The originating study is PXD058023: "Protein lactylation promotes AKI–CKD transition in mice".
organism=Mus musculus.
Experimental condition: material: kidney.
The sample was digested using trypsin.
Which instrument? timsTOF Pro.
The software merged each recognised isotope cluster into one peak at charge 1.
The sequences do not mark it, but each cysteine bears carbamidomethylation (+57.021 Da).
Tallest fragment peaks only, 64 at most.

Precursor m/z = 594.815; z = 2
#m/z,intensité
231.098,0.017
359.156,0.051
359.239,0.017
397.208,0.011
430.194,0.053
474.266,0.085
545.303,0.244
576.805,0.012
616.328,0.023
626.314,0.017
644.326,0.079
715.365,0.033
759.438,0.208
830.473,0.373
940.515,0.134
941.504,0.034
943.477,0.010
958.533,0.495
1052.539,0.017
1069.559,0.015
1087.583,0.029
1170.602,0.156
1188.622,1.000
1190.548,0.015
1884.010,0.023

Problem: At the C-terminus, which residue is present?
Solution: Arginine (R).

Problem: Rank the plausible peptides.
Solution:
* TEQAK[hydroxyisobutyryl]ADLAR | probable

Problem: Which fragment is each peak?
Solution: {"y3": 359.239, "y4": 474.266, "y5": 545.303, "y6": 759.438, "y7": 830.473, "y8": 958.533, "y9": 1087.583, "b2": 231.098, "b3": 359.156, "b4": 430.194, "b5": 644.326, "b6": 715.365, "b8": 943.477, "y8-H2O": 940.515, "y8-NH3": 941.504, "y9-H2O": 1069.559, "b5-H2O": 626.314, "a5": 616.328, "prec": 1188.622}